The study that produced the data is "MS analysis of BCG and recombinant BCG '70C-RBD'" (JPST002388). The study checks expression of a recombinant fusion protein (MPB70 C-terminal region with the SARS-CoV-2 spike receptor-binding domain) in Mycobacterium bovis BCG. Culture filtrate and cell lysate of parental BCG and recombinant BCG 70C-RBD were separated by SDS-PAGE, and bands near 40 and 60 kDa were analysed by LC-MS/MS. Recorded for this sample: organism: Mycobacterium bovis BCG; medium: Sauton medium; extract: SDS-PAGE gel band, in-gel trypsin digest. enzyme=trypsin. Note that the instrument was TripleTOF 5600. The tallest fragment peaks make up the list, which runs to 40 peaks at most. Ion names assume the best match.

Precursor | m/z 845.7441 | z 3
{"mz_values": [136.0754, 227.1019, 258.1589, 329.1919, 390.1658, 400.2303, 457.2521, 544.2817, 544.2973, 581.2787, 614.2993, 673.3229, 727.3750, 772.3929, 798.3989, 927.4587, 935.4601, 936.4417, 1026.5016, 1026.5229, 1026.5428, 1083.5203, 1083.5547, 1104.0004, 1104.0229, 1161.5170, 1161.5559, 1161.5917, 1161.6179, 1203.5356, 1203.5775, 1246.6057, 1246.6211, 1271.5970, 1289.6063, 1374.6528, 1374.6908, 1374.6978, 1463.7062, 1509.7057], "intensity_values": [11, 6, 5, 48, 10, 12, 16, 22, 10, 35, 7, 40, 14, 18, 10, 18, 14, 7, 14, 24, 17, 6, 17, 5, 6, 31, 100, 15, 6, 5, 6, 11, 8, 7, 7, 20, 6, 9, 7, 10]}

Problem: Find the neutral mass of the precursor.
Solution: With 1.00728 as the proton mass, (m/z − 1.00728) × 3 = 2534.210 Da.

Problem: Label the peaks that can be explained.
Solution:
m/z 1161.5559: y11+
m/z 329.1919: y3+
m/z 673.3229: y7+
m/z 581.2787: y11++
m/z 1026.5229: b9+
m/z 544.2817: y6+
m/z 1374.6528: b12+
m/z 772.3929: y8+
m/z 927.4587: b8+
m/z 1083.5547: b10+
m/z 457.2521: y5+
m/z 935.4601: y9+
m/z 727.3750: b6+
m/z 400.2303: y4+
m/z 136.0754: imm. Y
m/z 1246.6057: b11+
m/z 390.1658: internal PEY
m/z 798.3989: b7+
m/z 1509.7057: y14+
m/z 1271.5970: y12-H2O+
m/z 614.2993: b5+
m/z 1289.6063: y12+
m/z 227.1019: internal PE
m/z 258.1589: a2+

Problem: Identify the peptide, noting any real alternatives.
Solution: WVAEQLAEVGYQPEYVESGAPGR, very strong